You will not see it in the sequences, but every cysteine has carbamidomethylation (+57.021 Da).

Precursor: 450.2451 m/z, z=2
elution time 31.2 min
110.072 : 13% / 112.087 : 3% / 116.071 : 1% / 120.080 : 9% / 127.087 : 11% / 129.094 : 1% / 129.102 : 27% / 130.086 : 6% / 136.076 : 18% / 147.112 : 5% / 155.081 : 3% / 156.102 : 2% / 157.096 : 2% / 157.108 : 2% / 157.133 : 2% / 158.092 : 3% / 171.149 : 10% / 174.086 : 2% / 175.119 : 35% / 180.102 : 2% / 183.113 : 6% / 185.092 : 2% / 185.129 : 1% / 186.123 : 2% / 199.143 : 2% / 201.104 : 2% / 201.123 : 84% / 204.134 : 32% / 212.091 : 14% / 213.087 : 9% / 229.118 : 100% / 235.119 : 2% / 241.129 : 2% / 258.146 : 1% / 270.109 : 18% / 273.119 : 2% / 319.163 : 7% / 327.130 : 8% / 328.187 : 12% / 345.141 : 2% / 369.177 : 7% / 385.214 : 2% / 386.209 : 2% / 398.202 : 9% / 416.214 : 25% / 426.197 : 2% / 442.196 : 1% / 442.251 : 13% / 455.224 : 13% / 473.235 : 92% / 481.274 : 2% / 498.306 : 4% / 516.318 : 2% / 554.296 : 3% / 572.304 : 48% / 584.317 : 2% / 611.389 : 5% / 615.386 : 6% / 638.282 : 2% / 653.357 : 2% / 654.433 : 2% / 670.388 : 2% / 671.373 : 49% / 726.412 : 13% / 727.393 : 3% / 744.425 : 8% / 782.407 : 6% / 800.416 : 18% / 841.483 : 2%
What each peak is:
- y1+ +K, 147.11
- y2+ +G, 204.13
- y3+ +D, 319.16
- y4+ +P, 416.21
- y5+ +G, 473.24
- y6+ +V, 572.30
- y7+ +V, 671.37
- y8+ +E, 800.42
- b2+ +VE, 229.12
- b3+ +V, 328.19
- y1-H2O+, 129.10
- y1-NH3+, 130.09
- y2-H2O+, 186.12
- y4-H2O+, 398.20
- y5-H2O+, 455.22
- y6-H2O+, 554.30
- y7-H2O+, 653.36
- y8-H2O+, 782.41
- a2+, 201.12
- int(GP-CO), 127.09
- int(GP), 155.08
- int(VG), 157.10
- int(VV-CO), 171.15
- int(PD-CO), 185.09
- int(VV), 199.14
- int(PD), 213.09
- int(GPD), 270.11
- int(GPDG), 327.13
- int(VGPD), 369.18
ID: VEVVGPDGK (secure, 99%)
Modifications: none
Theoretical neutral mass: 898.4760 Da
Intensity explained: 76%
Cleavages seen: 8 of 8
Observed mass: 898.476 Da
Order not fixed by the main ion series: none

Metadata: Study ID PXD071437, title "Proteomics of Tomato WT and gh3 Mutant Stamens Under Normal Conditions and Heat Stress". Sample organism: Solanum lycopersicum. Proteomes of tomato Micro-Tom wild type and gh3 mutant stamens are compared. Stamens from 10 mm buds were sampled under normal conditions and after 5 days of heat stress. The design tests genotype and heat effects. Experimental condition: strain: Micro-Tom; material: stamens from 10 mm floral buds. enzyme=trypsin. The instrument was Q Exactive.